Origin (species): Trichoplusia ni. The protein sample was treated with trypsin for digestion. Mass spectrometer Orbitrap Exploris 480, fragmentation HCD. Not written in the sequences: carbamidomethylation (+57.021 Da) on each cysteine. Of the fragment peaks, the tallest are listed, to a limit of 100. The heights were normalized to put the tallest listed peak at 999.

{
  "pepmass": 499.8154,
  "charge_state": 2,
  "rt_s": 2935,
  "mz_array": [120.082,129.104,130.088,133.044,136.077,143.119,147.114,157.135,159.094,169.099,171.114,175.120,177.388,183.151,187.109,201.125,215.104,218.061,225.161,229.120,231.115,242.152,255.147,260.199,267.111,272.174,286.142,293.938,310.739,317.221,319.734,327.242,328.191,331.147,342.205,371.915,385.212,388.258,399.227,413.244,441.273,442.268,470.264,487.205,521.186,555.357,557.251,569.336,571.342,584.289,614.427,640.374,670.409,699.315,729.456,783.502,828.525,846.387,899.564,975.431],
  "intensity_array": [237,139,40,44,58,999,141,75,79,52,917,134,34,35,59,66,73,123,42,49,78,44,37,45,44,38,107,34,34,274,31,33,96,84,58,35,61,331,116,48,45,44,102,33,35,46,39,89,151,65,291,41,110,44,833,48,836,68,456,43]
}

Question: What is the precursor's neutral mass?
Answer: (m/z − 1.00728) × 2 = 997.616 Da.

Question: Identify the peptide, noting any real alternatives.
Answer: VAVDIIAGLK (99%)

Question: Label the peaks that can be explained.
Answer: 147.11 y1, 260.20 y2, 317.22 y3, 388.26 y4, 614.43 y6, 729.46 y7, 828.53 y8, 899.56 y9, 171.11 b2, 385.21 b4, 129.10 y1-18, 130.09 y1-17, 143.12 a2, 187.11 int VD-28, 201.13 int DI-28, 215.10 int VD, 229.12 int DI, 242.15 int IAG, 286.14 int AVD, 328.19 int VDI, 342.21 int DII, 399.23 int AVDI, 413.24 int DIIA, 441.27 int VDII

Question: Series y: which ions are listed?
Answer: y1, y2, y3, y4, y6, y7, y8 and y9.

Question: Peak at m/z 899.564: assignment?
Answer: m/z 899.564 corresponds to y9, i.e. the last 9 residues (AVDIIAGLK), charge 1+.

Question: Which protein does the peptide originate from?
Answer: Paired amphipathic helix protein Sin3a-like (LOC113506650, A0A7E5WWP7), residues 330 to 339.